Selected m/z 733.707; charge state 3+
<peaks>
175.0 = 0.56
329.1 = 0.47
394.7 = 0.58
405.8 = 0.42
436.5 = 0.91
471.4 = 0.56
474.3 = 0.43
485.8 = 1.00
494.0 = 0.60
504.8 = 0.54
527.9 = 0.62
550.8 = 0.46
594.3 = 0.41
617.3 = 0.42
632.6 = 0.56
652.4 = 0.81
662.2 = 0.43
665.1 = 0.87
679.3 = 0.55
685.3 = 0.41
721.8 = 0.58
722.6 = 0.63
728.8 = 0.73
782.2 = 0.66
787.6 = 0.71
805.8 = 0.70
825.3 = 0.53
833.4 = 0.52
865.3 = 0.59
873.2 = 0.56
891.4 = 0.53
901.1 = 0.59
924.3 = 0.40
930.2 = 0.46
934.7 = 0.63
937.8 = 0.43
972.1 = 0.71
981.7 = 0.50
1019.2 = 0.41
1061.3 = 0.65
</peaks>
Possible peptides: {"QQHQAEQHLLQQQQQAQK": "80%", "another sequence or form": "20%"}
Measured neutral mass: 2198.099 Da
Peak identities:
- 474.3: y4
- 972.1: y16 2+

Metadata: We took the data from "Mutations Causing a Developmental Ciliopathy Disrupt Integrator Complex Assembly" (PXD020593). Species in the dataset: Drosophila melanogaster and Homo sapiens. Sample conditions: strain: S2. The peptides come from proteins digested with trypsin. The experiment used Orbitrap Fusion as its mass spectrometer. Expect fragment mass errors of up to 0.5 m/z.